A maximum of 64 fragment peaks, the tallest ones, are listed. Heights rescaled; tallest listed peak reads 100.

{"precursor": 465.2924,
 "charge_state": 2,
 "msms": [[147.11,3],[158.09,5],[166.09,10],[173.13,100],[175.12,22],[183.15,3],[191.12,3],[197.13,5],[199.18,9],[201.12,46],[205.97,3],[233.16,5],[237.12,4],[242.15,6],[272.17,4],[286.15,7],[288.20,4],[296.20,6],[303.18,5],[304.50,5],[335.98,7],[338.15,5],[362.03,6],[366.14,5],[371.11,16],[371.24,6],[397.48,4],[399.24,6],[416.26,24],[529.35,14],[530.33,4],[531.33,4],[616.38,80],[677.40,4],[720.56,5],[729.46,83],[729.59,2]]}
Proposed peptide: SLLSILQR
P(correct): 0.99
PTMs: none
Calculated mass: 928.5706 Da
Precursor mass error: -0.3 ppm
Bonds covered: 6 of 7
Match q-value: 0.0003
Source protein: E3 ubiquitin-protein ligase HUWE1 (HUWE1, Q7Z6Z7)
Organism: Homo sapiens
Assignments: 158.09 y1-NH3 | 173.13 a2 | 175.12 y1 | 201.12 b2 | 242.15 int LQ | 286.15 y2-NH3 | 296.20 b3-H2O | 303.18 y2 | 399.24 y3-NH3 | 416.26 y3 | 529.35 y4 | 616.38 y5 | 729.46 y6

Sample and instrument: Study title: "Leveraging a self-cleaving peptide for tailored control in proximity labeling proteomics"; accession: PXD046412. Sample: Homo sapiens. Recorded for this sample: material: cells; extract: streptavidin pull-down of biotinylated proteins. The proteins underwent trypsin digestion. MS used: Q Exactive HF. Fragment m/z values are singly charged equivalents where a charge could be assigned, and as recorded otherwise.